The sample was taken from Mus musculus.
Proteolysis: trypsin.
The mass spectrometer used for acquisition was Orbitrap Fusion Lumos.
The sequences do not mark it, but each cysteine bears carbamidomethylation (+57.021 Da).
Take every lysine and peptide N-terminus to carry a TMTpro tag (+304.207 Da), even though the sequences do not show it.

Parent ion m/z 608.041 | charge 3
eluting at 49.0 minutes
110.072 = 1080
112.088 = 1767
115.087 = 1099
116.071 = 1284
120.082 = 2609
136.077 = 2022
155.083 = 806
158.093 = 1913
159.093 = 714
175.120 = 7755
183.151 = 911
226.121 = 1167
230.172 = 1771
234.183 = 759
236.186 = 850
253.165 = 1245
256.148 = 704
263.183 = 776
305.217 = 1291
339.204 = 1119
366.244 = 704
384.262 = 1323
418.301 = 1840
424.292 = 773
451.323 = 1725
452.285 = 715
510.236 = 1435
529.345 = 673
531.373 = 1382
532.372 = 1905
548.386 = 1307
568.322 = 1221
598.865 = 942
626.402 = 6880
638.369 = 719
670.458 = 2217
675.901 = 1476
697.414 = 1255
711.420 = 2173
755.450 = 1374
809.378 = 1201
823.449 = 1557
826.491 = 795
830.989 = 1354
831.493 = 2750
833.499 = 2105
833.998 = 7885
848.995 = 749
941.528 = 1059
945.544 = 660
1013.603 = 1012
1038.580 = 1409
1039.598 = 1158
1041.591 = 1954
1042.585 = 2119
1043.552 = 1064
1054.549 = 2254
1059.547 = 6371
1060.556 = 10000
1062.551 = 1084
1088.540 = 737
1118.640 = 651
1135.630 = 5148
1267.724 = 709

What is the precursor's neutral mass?
It comes to 1821.101 Da, via (m/z − 1.00728) × 3.

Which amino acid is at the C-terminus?
Arginine [R].

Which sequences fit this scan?
LLRPPWEPGALLR
Probability: 99%

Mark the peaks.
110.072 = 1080 [unassigned]
112.088 = 1767 [immonium R-NH3]
115.087 = 1099 [unassigned]
116.071 = 1284 [unassigned]
120.082 = 2609 [unassigned]
136.077 = 2022 [unassigned]
155.083 = 806 [unassigned]
158.093 = 1913 [y1-NH3]
159.093 = 714 [immonium W]
175.120 = 7755 [y1]
183.151 = 911 [unassigned]
226.121 = 1167 [int PGA]
230.172 = 1771 [unassigned]
234.183 = 759 [unassigned]
236.186 = 850 [unassigned]
253.165 = 1245 [unassigned]
256.148 = 704 [unassigned]
263.183 = 776 [unassigned]
305.217 = 1291 [intact tag]
339.204 = 1119 [int PGAL]
366.244 = 704 [unassigned]
384.262 = 1323 [y3-NH3]
418.301 = 1840 [b1]
424.292 = 773 [unassigned]
451.323 = 1725 [unassigned]
452.285 = 715 [unassigned]
510.236 = 1435 [int PPWE]
529.345 = 673 [y5]
531.373 = 1382 [unassigned]
532.372 = 1905 [unassigned]
548.386 = 1307 [unassigned]
568.322 = 1221 [y10²⁺]
598.865 = 942 [b7²⁺]
626.402 = 6880 [y6]
638.369 = 719 [unassigned]
670.458 = 2217 [b3-NH3]
675.901 = 1476 [b9²⁺]
697.414 = 1255 [unassigned]
711.420 = 2173 [b10²⁺]
755.450 = 1374 [y7]
809.378 = 1201 [unassigned]
823.449 = 1557 [unassigned]
826.491 = 795 [unassigned]
830.989 = 1354 [unassigned]
831.493 = 2750 [unassigned]
833.499 = 2105 [unassigned]
833.998 = 7885 [unassigned]
848.995 = 749 [unassigned]
941.528 = 1059 [y8]
945.544 = 660 [unassigned]
1013.603 = 1012 [unassigned]
1038.580 = 1409 [y9]
1039.598 = 1158 [unassigned]
1041.591 = 1954 [unassigned]
1042.585 = 2119 [unassigned]
1043.552 = 1064 [unassigned]
1054.549 = 2254 [unassigned]
1059.547 = 6371 [unassigned]
1060.556 = 10000 [unassigned]
1062.551 = 1084 [unassigned]
1088.540 = 737 [unassigned]
1118.640 = 651 [unassigned]
1135.630 = 5148 [y10]
1267.724 = 709 [unassigned]

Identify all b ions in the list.
b1, b7, b9 and b10.

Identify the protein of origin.
Protein capicua homolog (Cic, Q924A2), residues 336 to 348.

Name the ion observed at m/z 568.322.
Ion: y10²⁺. m/z: 568.322. Corresponds to the last 10 residues (PPWEPGALLR), charge 2+.